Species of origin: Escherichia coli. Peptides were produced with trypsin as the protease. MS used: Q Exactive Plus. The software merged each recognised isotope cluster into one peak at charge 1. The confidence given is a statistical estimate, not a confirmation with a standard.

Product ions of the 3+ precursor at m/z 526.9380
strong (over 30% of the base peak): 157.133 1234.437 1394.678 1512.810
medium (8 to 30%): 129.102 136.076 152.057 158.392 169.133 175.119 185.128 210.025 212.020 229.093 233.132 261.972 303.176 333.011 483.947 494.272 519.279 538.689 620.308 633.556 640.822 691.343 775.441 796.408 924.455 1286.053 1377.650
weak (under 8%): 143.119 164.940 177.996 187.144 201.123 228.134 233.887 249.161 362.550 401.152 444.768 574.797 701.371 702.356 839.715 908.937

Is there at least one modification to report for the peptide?
No modifications to list.

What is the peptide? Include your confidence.
- ALNNELQQEVHQR, probability 99%

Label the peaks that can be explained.
157.133 a2, 175.119 y1, 185.128 b2, 303.176 y2, 519.279 y8²⁺, 574.797 y9-H2O²⁺, 640.822 y10²⁺, 796.408 y6, 924.455 y7, 1377.650 y11-NH3, 1394.678 y11

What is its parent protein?
Bifunctional uridylyltransferase/uridylyl-removing enzyme (glnD, Q8X8Y6), residues 867 to 879.